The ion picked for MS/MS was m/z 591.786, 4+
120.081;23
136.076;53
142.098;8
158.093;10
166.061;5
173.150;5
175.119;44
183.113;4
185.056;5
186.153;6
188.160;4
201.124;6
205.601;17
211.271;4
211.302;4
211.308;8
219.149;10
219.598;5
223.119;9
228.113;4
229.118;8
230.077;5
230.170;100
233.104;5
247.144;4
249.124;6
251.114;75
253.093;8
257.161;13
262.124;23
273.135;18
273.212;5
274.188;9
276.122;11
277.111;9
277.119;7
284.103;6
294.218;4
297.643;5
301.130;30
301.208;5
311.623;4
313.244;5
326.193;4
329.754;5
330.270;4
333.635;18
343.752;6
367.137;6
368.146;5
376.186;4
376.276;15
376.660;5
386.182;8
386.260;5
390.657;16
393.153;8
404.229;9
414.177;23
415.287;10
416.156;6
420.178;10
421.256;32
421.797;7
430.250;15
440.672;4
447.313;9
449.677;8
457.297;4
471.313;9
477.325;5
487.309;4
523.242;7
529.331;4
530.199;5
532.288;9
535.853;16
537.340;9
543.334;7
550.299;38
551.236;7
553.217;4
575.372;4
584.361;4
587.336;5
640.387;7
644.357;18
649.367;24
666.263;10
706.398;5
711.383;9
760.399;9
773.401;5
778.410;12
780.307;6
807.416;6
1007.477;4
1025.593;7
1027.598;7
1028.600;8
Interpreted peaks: 175.119 (y1); 274.188 (y2); 421.256 (y3); 550.299 (y4); 649.367 (y5); 778.410 (y6); 1007.477 (y8); 711.383 (y10++); 251.114 (b2); 414.177 (b3); 551.236 (b4); 276.122 (b4++); 666.263 (b5); 333.635 (b5++); 780.307 (b6); 390.657 (b6++); 158.093 (y1-NH3); 257.161 (y2-NH3); 404.229 (y3-NH3); 532.288 (y4-H2O); 760.399 (y6-H2O); 233.104 (b2-H2O); 223.119 (a2); 386.182 (a3); 523.242 (a4); 201.124 (int. EV-CO); 219.149 (int. FV-CO); 229.118 (int. EV); 230.077 (int. DN); 247.144 (int. FV); 249.124 (int. EF-CO); 253.093 (int. HD); 273.135 (int. HY-CO); 277.119 (int. EF); 301.130 (int. HY); 367.137 (int. HDN); 376.186 (int. VEF); 415.287 (int. GK[+229.1629]); 416.156 (int. YHD); 529.331 (int. GK[+229.1629]N); 530.199 (int. YHDN); 553.217 (int. HYHD); 587.336 (int. K[+229.1629]ND); 644.357 (int. GK[+229.1629]ND); 120.081 (immonium F); 136.076 (immonium Y); 230.170 (intact tag)
Best candidate: [+42.0106]-AHYHDNYGK[+229.1629]NDEVEFVR
Est. probability: 0.99
Runners-up: none in contention
Taxon: Mus musculus
Neutral mass: 2363.115 Da
Order taken from the database: A1-H2, G8-K9, N10-D11

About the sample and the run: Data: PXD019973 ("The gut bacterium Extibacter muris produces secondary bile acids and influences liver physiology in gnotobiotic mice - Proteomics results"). The sample under study is from Mus musculus. The sample: material: liver. Enzyme used for proteolysis: trypsin. Measurements were performed with Q Exactive HF as the instrument.